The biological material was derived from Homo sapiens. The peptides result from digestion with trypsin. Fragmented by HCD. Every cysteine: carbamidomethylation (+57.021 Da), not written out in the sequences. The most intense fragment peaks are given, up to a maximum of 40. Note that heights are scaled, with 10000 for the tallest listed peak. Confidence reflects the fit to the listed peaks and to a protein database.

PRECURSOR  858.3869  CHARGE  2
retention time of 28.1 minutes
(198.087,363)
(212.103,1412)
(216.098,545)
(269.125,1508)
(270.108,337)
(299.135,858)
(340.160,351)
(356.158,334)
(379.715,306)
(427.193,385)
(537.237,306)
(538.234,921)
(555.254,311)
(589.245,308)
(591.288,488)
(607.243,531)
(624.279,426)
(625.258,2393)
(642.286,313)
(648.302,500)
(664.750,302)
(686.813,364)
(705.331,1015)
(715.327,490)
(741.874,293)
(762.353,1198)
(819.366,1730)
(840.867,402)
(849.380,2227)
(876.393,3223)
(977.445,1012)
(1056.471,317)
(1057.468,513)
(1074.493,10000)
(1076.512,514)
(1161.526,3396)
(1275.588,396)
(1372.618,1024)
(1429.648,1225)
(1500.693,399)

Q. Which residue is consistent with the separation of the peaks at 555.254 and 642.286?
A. The gap comes to 87.032. The residue that fits is serine (S), residue mass 87.032.

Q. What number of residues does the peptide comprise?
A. It has 21 residues.

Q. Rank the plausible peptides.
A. QSAGPNSPTGGGGGGGSGGTR
Probability correct: 99%
Close rivals: none

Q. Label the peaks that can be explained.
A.
| m/z | ion |
|---|---|
| 591.288 | y7 |
| 648.302 | y8 |
| 705.331 | y9 |
| 762.353 | y10 |
| 819.366 | y11 |
| 876.393 | y12 |
| 977.445 | y13 |
| 1074.493 | y14 |
| 1161.526 | y15 |
| 1275.588 | y16 |
| 1372.618 | y17 |
| 686.813 | y17++ |
| 1429.648 | y18 |
| 715.327 | y18++ |
| 1500.693 | y19 |
| 216.098 | b2 |
| 555.254 | b6 |
| 642.286 | b7 |
| 1056.471 | y14-H2O |
| 1057.468 | y14-NH3 |
| 198.087 | b2-H2O |
| 269.125 | b3-H2O |
| 270.108 | b3-NH3 |
| 537.237 | b6-H2O |
| 538.234 | b6-NH3 |
| 624.279 | b7-H2O |
| 625.258 | b7-NH3 |
| 849.380 | precursor-H2O++ |
| 212.103 | int PN |
| 299.135 | int PNS |
| 356.158 | int GPNS |
| 427.193 | int PTGGGG |

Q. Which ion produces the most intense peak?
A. The peak at m/z 1074.493 is y14: the last 14 residues (PTGGGGGGGSGGTR), charge 1+.

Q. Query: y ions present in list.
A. y7, y8, y9, y10, y11, y12, y13, y14, y15, y16, y17, y18 and y19.

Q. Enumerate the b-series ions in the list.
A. b2, b6 and b7.

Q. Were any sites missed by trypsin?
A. None.